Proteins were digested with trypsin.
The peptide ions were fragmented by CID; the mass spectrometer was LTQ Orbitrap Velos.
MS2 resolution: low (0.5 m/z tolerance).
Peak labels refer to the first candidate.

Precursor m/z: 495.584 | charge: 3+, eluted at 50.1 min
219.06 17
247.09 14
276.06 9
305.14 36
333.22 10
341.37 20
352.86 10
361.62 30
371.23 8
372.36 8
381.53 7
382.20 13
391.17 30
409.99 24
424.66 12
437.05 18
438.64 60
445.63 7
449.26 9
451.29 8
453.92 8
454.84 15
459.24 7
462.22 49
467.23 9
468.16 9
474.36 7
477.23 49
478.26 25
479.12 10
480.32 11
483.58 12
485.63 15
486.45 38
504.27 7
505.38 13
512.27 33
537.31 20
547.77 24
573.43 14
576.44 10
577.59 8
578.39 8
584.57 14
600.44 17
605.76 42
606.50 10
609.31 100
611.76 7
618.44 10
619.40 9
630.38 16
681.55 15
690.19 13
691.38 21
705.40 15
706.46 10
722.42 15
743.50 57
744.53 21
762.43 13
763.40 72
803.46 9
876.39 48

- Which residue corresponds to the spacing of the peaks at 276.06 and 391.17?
  Here the gap is 115.11, a match for aspartate (D) with its residue mass of 115.03.

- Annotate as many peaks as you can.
  y5 (609.31); b7 (763.40); b8++ (438.64); y4 (462.22); b8 (876.39); b11++ (605.76); y5++ (305.14); b9++ (512.27); y3 (391.17); y6++ (361.62); b10++ (547.77); y6-NH3 (705.40); y6 (722.42); b7++ (382.20); y2 (276.06); a5 (459.24)

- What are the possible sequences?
  DAKGDIYIFADTR
Probability correct: 99%
Competing matches: none in contention

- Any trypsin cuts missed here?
  The sequence shows 1: after K3.

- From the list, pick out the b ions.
  b7, b8, b9, b10 and b11.

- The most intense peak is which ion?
  That peak, m/z 609.31, is y5: the last 5 residues (FADTR), charge 1+.

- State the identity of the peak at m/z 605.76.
  Ion: b11++. m/z: 605.76. Corresponds to the first 11 residues (DAKGDIYIFAD), charge 2+.